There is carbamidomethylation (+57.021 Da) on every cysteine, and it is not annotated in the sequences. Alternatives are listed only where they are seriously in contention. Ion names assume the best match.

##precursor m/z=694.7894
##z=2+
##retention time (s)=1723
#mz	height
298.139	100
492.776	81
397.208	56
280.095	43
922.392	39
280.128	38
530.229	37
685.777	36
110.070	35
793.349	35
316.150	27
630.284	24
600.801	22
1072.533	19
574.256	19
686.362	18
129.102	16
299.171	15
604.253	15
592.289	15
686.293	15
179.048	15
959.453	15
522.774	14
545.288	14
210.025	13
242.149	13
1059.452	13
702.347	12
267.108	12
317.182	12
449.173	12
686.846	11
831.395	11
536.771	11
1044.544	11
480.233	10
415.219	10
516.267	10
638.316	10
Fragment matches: {"630.284": "y4", "793.349": "y5", "922.392": "y6", "1059.452": "y7", "530.229": "y7^2", "604.253": "b9^2", "449.173": "b4-18", "685.777": "p-18^2", "110.070": "immonium H"}
Top candidate: EAEHEYYERY
Confidence: 99%
Competing matches: nothing close
Modified residues: none
Molecular formula: C62H81N15O22
Intensity explained: 26%
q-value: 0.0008
Protein: EPM2A-interacting protein 1 (EPM2AIP1, Q7L775)
Position in protein: 59-68
Likely interfering peptide: SRSNEKEQLQGL, 2+, precursor 694.86. Ions: y3 317.182, b5 574.256, b6 702.347, b7 831.395, b8 959.453, b9 1072.533

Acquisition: Source organism: Homo sapiens. Protease for the digest: chymotrypsin. Tandem mass spectra were obtained on Q Exactive Plus by means of HCD fragmentation.